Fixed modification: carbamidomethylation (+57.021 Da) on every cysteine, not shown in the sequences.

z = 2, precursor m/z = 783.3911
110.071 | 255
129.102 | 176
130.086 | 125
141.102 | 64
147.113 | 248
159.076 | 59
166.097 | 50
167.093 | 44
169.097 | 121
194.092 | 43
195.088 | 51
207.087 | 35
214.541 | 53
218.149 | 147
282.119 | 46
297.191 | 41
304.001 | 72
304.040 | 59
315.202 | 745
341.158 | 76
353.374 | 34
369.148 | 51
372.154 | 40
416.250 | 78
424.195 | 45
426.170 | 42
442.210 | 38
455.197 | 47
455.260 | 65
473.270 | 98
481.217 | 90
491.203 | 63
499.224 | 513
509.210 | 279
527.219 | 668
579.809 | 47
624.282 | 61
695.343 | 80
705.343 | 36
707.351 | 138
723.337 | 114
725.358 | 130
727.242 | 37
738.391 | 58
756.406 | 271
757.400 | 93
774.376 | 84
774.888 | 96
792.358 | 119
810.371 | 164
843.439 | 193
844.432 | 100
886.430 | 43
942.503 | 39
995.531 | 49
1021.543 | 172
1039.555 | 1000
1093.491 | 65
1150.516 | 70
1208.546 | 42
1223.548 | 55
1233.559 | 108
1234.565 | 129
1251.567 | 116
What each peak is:
m/z 147.113: y(1)
m/z 218.149: y(2)
m/z 315.202: y(3)
m/z 416.250: y(4)
m/z 473.270: y(5)
m/z 756.406: y(7)
m/z 843.439: y(8)
m/z 942.503: y(9)
m/z 1039.555: y(10)
m/z 159.076: b(2)
m/z 527.219: b(6)
m/z 624.282: b(7)
m/z 723.337: b(8)
m/z 810.371: b(9)
m/z 1093.491: b(11)
m/z 1150.516: b(12)
m/z 1251.567: b(13)
m/z 129.102: y(1)-H2O
m/z 130.086: y(1)-NH3
m/z 297.191: y(3)-H2O
m/z 455.260: y(5)-H2O
m/z 738.391: y(7)-H2O
m/z 1021.543: y(10)-H2O
m/z 579.809: y(11)-H2O(2+)
m/z 695.343: y(14)-H2O(2+)
m/z 372.154: b(5)-H2O
m/z 509.210: b(6)-H2O
m/z 792.358: b(9)-H2O
m/z 1233.559: b(13)-H2O
m/z 499.224: a(6)
m/z 774.376: precursor-H2O(2+)
m/z 141.102: internal-PA-CO
m/z 167.093: internal-GH-CO
m/z 169.097: internal-PA
m/z 195.088: internal-GH
m/z 282.119: internal-SGH
m/z 341.158: internal-PWG
m/z 369.148: internal-SSGH
m/z 442.210: internal-PWGT
m/z 110.071: immonium H
m/z 1234.565: b(13)-H2O iso1
Assignment: TGSSGHPVSPWGTPAK [firm]
Mods: none
Formula: C69H104N20O22
Calculated monoisotopic mass: 1564.7634 Da
Precursor mass error: +2.7 ppm
Intensity explained: 83%
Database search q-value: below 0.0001
Protein match: Large ribosomal subunit protein uL2 (rplB, A0AAI8MLP8)
Protein's organism: Helicobacter cinaedi

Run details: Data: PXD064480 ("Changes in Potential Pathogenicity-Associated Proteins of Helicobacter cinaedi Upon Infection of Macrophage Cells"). The sample is from Helicobacter cinaedi CCUG 18818 = ATCC BAA-847. The sample: strain: ATCC BAA-847. Enzymatic digestion was performed using trypsin. MS used: Q Exactive HF.